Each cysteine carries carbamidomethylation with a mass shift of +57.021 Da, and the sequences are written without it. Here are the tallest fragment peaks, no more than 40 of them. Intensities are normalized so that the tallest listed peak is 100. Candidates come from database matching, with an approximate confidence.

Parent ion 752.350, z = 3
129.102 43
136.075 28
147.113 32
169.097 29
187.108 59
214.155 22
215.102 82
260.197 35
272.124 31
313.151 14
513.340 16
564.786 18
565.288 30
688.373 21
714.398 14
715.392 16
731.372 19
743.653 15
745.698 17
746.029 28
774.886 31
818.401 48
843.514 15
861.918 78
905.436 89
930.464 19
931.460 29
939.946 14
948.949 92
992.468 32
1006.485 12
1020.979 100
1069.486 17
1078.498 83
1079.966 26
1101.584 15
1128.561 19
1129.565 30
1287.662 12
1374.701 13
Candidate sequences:
#1 VDGSSSSSSSSWEQ(+0.98)SRSPGVLK: 95%
PTMs: deamidation on Q14; Calculated mass: 2254.0349 Da; Explained intensity: 70%; Cleavages seen: 15 of 21; Neutral mass: 2254.028 Da; Order taken from the database: E13-S17, P18-V20
Annotated peaks:
147.113,y1
260.197,y2
513.340,y5
1101.584,y10
1287.662,y11
1374.701,y12
731.372,y13(2+)
774.886,y14(2+)
818.401,y15(2+)
861.918,y16(2+)
905.436,y17(2+)
948.949,y18(2+)
992.468,y19(2+)
1020.979,y20(2+)
1078.498,y21(2+)
215.102,b2
272.124,b3
129.102,y1-H2O
939.946,y18-H2O(2+)
1069.486,y21-H2O(2+)
187.108,a2

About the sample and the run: Sampled organism(s): Dicentrarchus labrax. The sample: material: blood serum. Protein cleavage by trypsin. MS instrument: Orbitrap Exploris 480.